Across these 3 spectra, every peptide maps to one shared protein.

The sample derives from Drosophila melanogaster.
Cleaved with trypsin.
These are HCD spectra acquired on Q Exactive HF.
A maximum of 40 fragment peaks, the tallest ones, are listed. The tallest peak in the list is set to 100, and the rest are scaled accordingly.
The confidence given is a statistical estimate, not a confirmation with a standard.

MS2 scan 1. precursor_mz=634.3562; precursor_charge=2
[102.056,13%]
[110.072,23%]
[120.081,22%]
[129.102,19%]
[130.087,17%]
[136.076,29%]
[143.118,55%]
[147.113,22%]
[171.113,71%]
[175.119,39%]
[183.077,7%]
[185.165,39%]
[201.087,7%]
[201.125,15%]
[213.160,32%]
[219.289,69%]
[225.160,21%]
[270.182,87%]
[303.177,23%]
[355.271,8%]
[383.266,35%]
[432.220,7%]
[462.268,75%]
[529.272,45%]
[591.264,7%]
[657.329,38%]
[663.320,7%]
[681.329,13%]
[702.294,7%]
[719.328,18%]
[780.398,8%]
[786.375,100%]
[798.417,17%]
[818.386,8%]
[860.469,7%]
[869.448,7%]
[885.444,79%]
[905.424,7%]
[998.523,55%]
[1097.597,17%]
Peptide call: AVVLVEQPEQR 0.99
Annotation:
[102.056,13%] (Imm-E)
[110.072,23%] (?)
[120.081,22%] (?)
[129.102,19%] (?)
[130.087,17%] (?)
[136.076,29%] (?)
[143.118,55%] (a2)
[147.113,22%] (?)
[171.113,71%] (b2)
[175.119,39%] (y1)
[183.077,7%] (?)
[185.165,39%] (internal-VL-CO)
[201.087,7%] (?)
[201.125,15%] (?)
[213.160,32%] (internal-VL)
[219.289,69%] (?)
[225.160,21%] (?)
[270.182,87%] (b3)
[303.177,23%] (y2)
[355.271,8%] (a4)
[383.266,35%] (b4)
[432.220,7%] (y3)
[462.268,75%] (?)
[529.272,45%] (y4)
[591.264,7%] (?)
[657.329,38%] (y5)
[663.320,7%] (?)
[681.329,13%] (?)
[702.294,7%] (?)
[719.328,18%] (?)
[780.398,8%] (?)
[786.375,100%] (y6)
[798.417,17%] (?)
[818.386,8%] (?)
[860.469,7%] (?)
[869.448,7%] (?)
[885.444,79%] (y7)
[905.424,7%] (?)
[998.523,55%] (y8)
[1097.597,17%] (y9)
Probable second peptide in the scan: EASRPASVAESVQDEAEK (3+, m/z 634.97): 147.11 is y1 | 201.09 is b2 | 591.26 is y5 | 818.39 is y7 | 869.45 is b9 | 905.42 is y8

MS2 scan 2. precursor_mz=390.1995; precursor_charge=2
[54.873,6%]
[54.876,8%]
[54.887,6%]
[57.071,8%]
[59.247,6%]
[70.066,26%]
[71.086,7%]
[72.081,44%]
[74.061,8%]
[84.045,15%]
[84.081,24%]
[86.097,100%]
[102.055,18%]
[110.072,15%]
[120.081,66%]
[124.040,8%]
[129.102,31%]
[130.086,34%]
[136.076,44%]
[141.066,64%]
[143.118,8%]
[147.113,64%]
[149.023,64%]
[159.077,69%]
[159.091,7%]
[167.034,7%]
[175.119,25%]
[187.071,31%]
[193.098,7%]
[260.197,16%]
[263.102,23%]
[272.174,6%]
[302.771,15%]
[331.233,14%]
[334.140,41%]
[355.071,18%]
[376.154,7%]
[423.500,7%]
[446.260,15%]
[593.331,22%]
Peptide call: GEFDALK 0.99
Annotation:
[54.873,6%] (?)
[54.876,8%] (?)
[54.887,6%] (?)
[57.071,8%] (?)
[59.247,6%] (?)
[70.066,26%] (?)
[71.086,7%] (?)
[72.081,44%] (?)
[74.061,8%] (?)
[84.045,15%] (Imm-E-H2O)
[84.081,24%] (Imm-K-NH3)
[86.097,100%] (Imm-L/I)
[102.055,18%] (Imm-E)
[110.072,15%] (?)
[120.081,66%] (Imm-F)
[124.040,8%] (?)
[129.102,31%] (y1-H2O)
[130.086,34%] (y1-NH3)
[136.076,44%] (?)
[141.066,64%] (?)
[143.118,8%] (?)
[147.113,64%] (y1)
[149.023,64%] (?)
[159.077,69%] (a2)
[159.091,7%] (?)
[167.034,7%] (?)
[175.119,25%] (?)
[187.071,31%] (b2)
[193.098,7%] (?)
[260.197,16%] (y2)
[263.102,23%] (internal-FD)
[272.174,6%] (?)
[302.771,15%] (?)
[331.233,14%] (y3)
[334.140,41%] (b3)
[355.071,18%] (?)
[376.154,7%] (?)
[423.500,7%] (?)
[446.260,15%] (y4)
[593.331,22%] (y5)

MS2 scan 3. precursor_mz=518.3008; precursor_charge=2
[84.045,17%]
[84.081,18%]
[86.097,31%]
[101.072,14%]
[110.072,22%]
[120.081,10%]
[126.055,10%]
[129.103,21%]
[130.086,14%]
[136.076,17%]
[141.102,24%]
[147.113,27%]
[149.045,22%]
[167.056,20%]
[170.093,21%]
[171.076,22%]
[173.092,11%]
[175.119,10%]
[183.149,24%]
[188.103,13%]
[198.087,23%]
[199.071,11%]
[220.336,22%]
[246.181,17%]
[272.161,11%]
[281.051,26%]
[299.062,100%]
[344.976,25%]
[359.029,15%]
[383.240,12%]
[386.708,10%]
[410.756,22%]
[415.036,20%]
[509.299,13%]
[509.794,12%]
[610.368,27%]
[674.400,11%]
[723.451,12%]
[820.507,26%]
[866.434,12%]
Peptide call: QSPINLHVK 0.99
Annotation:
[84.045,17%] (Imm-Q-NH3)
[84.081,18%] (Imm-K-NH3)
[86.097,31%] (Imm-L/I)
[101.072,14%] (a1)
[110.072,22%] (Imm-H)
[120.081,10%] (?)
[126.055,10%] (?)
[129.103,21%] (y1-H2O)
[130.086,14%] (y1-NH3)
[136.076,17%] (?)
[141.102,24%] (?)
[147.113,27%] (y1)
[149.045,22%] (?)
[167.056,20%] (?)
[170.093,21%] (?)
[171.076,22%] (?)
[173.092,11%] (?)
[175.119,10%] (?)
[183.149,24%] (?)
[188.103,13%] (a2)
[198.087,23%] (b2-H2O)
[199.071,11%] (b2-NH3)
[220.336,22%] (?)
[246.181,17%] (y2)
[272.161,11%] (?)
[281.051,26%] (?)
[299.062,100%] (?)
[344.976,25%] (?)
[359.029,15%] (?)
[383.240,12%] (y3)
[386.708,10%] (b7-H2O(2+))
[410.756,22%] (y7(2+))
[415.036,20%] (?)
[509.299,13%] (prec-H2O(2+))
[509.794,12%] (?)
[610.368,27%] (y5)
[674.400,11%] (internal-PINLHV)
[723.451,12%] (y6)
[820.507,26%] (y7)
[866.434,12%] (?)

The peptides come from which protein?
Carbonic anhydrase (CAH7, Q9VH26).

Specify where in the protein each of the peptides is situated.
QSPINLHVK (48-56), GEFDALK (61-67), AVVLVEQPEQR (268-278).

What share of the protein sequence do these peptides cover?
Residue count: 27 covered of 304 total (9%).